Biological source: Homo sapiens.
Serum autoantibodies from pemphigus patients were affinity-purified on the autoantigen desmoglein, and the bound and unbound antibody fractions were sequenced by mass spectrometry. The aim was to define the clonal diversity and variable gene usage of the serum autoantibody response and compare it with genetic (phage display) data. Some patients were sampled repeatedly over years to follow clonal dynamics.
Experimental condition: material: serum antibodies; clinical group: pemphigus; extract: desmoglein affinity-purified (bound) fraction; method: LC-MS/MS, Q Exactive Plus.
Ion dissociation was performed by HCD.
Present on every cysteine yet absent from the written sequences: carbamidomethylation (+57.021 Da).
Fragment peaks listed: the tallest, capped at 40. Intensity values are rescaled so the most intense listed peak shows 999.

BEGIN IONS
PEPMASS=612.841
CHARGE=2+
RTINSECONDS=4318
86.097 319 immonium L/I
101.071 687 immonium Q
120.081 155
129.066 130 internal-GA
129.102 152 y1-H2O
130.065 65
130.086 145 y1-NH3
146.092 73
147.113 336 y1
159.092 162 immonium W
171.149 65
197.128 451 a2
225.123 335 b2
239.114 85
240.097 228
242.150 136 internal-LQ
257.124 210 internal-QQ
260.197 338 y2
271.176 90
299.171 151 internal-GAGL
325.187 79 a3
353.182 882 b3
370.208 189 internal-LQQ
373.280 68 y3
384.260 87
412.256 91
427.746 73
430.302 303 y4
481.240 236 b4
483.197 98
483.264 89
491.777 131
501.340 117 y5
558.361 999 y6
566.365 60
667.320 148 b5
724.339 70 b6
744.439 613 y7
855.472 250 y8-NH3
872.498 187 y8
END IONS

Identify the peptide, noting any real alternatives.
(-17.03)-QLQQWGAGLLK
Reliability: very high, 99%